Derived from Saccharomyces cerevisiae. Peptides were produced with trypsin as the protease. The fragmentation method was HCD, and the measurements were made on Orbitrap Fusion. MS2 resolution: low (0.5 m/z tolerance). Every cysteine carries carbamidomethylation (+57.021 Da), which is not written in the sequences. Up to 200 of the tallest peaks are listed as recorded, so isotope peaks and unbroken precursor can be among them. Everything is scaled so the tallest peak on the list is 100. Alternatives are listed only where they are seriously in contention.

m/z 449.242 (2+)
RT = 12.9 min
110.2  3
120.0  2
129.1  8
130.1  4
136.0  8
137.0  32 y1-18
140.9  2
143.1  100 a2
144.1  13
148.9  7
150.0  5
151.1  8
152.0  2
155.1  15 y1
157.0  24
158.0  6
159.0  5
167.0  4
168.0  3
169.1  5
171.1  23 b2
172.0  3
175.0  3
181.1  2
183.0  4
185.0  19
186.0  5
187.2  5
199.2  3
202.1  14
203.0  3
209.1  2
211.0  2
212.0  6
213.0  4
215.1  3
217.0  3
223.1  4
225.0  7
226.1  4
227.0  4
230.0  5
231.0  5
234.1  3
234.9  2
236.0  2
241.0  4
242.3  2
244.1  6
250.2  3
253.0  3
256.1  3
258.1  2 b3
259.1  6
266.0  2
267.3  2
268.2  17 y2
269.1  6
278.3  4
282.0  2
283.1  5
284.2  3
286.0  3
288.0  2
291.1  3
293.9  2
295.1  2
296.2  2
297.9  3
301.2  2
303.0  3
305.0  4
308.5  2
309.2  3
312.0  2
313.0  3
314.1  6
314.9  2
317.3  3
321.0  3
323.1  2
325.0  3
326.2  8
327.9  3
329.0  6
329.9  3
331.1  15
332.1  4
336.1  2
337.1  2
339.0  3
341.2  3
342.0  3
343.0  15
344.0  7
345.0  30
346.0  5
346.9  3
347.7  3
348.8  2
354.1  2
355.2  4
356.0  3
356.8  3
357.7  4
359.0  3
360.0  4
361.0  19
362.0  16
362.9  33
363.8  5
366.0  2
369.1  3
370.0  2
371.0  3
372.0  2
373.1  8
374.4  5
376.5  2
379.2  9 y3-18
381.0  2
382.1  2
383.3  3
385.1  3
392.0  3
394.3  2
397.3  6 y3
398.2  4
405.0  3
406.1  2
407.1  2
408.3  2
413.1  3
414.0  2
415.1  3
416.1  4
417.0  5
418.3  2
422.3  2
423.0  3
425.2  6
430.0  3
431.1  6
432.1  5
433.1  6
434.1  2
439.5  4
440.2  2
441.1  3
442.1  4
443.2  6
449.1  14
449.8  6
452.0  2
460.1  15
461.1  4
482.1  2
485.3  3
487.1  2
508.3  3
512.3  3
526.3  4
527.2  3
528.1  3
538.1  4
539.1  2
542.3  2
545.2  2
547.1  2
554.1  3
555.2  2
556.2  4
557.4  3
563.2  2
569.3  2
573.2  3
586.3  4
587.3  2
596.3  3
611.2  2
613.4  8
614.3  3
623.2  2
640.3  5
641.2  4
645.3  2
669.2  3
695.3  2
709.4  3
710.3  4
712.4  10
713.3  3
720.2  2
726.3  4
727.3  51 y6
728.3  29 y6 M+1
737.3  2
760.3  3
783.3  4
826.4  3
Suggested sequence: AVSNEELK(+8.01)
Conf.: 0.99
Modified residues: a heavy SILAC label on K8; Matched intensity: 25%; Cleavages seen: 5 of 7; Source protein: Alanine--tRNA ligase, mitochondrial (ALA1, P40825); Residues: 664-671; Neutral mass: 896.469 Da